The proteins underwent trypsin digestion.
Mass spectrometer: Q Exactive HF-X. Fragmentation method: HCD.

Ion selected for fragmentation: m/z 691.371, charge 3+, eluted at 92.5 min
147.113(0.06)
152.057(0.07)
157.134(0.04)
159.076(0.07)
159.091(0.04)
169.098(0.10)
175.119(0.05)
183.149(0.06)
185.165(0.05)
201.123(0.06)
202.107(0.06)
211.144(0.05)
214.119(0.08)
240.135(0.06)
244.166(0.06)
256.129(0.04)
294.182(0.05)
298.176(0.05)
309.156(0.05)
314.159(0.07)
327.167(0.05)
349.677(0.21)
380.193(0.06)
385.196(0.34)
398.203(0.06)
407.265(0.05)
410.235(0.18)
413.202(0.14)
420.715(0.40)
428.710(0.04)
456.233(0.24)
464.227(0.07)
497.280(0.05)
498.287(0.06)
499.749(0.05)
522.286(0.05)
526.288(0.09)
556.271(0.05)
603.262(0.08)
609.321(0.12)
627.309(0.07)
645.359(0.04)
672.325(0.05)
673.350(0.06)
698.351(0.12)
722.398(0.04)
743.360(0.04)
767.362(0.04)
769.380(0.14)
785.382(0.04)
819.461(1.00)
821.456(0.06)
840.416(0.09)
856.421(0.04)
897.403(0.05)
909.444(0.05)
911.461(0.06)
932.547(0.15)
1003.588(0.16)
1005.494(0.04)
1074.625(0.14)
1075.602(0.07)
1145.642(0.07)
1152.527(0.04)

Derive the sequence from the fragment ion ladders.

The precursor sits at m/z 691.371 with charge 3+, so the neutral mass is 2071.091 Da.

y series, read from the C-terminus, starting from water plus a proton (19.018):
y1 147.113: +128.095 = K
y2 294.182: +147.069 = F
y3 407.265: +113.083 = L/I
y4 522.286: +115.021 = D
y5 609.321: +87.035 = S
y6 722.398: +113.077 = L/I
y7 819.461: +97.063 = P
y8 932.547: +113.086 = L/I
y9 1003.588: +71.041 = A
y10 1074.625: +71.037 = A
From the final y ion to the full peptide (MH+): 997.47 = residues left unassigned

The b series is read from the N-terminus and starts from a proton (1.007):
b2 159.076: +158.069 = a gap that could be A + S, or G + T
b3 256.129: +97.053 = P
b4 327.167: +71.038 = A
b5 398.203: +71.036 = A
b7 556.271: +158.068 = a gap that could be A + S, or G + T
b? 785.382: +229.111 = a gap that could be Q + T
b? 856.421: +71.039 = A

Joining the ladders at b 856.421 and y 1074.625: 142.06 = a mass that would fit A + A

That gives (158.069 Da)PAA(158.068 Da)(229.111 Da)A(142.06 Da)AALPLSDLFK; these steps do not settle the rest. L = Leu or Ile.

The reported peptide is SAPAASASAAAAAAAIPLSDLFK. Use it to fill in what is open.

158.069: SA, 158.069 by calculation
158.068: SA, 158.069 by calculation
229.111: SAA, 229.106 by calculation
142.06: AA, 142.074 by calculation
The whole peptide comes to 2071.095 Da, against 2071.091 measured.

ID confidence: 98%
Annotation:
  147.113 y1
  159.076 b2
  169.098 internal AP
  183.149 internal IP-CO
  201.123 internal LS
  211.144 internal IP
  214.119 internal AAA
  240.135 internal APA
  256.129 b3
  294.182 y2
  298.176 internal PLS
  309.156 b4-H2O
  327.167 b4
  380.193 b5-H2O
  398.203 b5
  407.265 y3
  410.235 y7 2+
  413.202 internal PLSD
  522.286 y4
  526.288 internal PLSDL
  556.271 b7
  609.321 y5
  722.398 y6
  767.362 b10-H2O
  785.382 b10
  819.461 y7
  856.421 b11
  909.444 b12-H2O
  932.547 y8
  1003.588 y9
  1074.625 y10
  1145.642 y11